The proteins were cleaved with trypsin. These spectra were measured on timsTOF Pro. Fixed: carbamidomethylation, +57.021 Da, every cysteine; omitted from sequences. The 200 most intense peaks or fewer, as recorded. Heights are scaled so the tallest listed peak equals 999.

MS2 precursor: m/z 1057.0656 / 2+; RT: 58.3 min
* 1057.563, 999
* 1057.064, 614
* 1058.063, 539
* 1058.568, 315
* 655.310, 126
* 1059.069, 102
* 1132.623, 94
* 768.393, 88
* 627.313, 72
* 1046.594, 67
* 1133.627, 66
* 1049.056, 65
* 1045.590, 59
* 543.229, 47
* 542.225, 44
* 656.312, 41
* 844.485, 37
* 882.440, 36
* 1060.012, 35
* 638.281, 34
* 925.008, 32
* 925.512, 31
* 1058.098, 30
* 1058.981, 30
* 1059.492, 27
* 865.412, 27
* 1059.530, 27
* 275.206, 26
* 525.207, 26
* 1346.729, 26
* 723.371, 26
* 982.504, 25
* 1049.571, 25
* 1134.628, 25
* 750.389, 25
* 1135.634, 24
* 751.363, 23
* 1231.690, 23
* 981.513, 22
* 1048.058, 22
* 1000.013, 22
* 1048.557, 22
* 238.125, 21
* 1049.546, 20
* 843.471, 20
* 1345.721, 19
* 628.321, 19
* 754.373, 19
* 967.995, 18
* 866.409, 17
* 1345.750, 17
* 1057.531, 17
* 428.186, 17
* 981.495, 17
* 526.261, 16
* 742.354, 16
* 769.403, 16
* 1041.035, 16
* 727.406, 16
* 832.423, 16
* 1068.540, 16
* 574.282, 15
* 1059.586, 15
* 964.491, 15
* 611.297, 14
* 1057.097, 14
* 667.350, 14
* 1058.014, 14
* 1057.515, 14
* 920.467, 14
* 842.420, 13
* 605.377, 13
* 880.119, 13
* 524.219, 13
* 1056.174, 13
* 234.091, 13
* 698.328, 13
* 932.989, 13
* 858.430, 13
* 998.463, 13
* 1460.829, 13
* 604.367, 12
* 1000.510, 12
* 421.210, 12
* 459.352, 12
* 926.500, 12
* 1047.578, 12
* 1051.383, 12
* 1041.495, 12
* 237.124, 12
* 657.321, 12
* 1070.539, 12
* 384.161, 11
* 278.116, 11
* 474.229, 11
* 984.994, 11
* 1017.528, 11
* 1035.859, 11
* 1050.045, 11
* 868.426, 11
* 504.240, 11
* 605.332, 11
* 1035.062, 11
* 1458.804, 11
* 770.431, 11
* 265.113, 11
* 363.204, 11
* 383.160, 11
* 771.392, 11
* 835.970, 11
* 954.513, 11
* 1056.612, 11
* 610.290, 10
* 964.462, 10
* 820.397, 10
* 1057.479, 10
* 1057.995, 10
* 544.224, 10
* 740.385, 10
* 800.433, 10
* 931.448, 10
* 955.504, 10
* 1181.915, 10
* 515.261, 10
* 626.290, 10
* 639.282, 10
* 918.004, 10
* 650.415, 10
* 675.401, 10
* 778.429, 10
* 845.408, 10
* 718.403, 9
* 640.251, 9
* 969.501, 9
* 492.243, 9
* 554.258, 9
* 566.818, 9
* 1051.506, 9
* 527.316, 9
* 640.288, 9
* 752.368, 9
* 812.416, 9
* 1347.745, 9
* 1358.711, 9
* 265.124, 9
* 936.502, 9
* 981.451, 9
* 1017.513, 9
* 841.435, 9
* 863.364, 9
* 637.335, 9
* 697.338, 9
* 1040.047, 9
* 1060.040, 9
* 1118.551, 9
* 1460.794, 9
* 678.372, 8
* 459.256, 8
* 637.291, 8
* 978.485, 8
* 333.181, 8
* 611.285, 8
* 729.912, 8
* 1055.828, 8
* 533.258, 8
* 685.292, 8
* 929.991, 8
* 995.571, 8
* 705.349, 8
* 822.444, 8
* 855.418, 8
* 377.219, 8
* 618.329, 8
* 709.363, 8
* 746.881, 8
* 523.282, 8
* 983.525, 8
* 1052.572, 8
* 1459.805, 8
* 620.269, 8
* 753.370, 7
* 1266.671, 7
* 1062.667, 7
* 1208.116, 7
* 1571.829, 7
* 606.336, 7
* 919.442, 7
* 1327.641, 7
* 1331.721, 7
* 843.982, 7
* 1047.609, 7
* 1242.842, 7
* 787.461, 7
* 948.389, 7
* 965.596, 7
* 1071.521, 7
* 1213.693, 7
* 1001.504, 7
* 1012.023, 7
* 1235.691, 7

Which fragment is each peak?
parent²⁺ (1057.06); b5 (655.31); y11 (1132.62); b6 (768.39); a5 (627.31); y10 13C (1046.59); y11 13C (1133.63); y10 (1045.59); b4 (542.23); b5 13C (656.31); b7 (882.44); b5-NH3 (638.28); y17²⁺ (925.01); y17²⁺ 13C (925.51); b7-NH3 (865.41); y2 (275.21); b4-NH3 (525.21); y13 13C (1346.73); y11 13C2 (1134.63); b6-H2O (750.39); y11 13C3 (1135.63); b6-NH3 (751.36); y12 (1231.69); b8 (981.51); parent-H2O²⁺ (1048.06); parent-H2O²⁺ 13C (1048.56); y16²⁺ (843.47); y13 (1345.72); a5 13C (628.32); b7-NH3 13C (866.41); b3 (428.19); b6 13C (769.40); b9 (1068.54); b8-NH3 (964.49); b4-H2O (524.22); y5 (604.37); a2 (237.12); b5 13C2 (657.32); internal YN (278.12); y14 (1458.80); b2 (265.11); b5-NH3 13C (639.28); y6 (675.40); internal YYNI (554.26); y11²⁺ (566.82); b9-NH3 (1051.51); b6-NH3 13C (752.37); b5-H2O (637.29); y14²⁺ (729.91); y14 13C (1459.81); b6-NH3 13C2 (753.37); y12-H2O (1213.69)

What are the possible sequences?
TYYNILNVSPTATASEIKK - firm, 99%

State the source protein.
J domain-containing protein (EDS130_LOCUS13903, A0A816BN59, Adineta ricciae), residues 37 to 55 (not unique: other genes encoding it, 2).

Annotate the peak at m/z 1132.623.
The signal at m/z 1132.623 is annotated y11: the last 11 residues (SPTATASEIKK), charge 1+.

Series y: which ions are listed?
y2, y5, y6, y10, y11, y12, y13, y14, y16 and y17.

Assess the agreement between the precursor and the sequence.
Calculated m/z: 1057.0624; error: +3.0 ppm.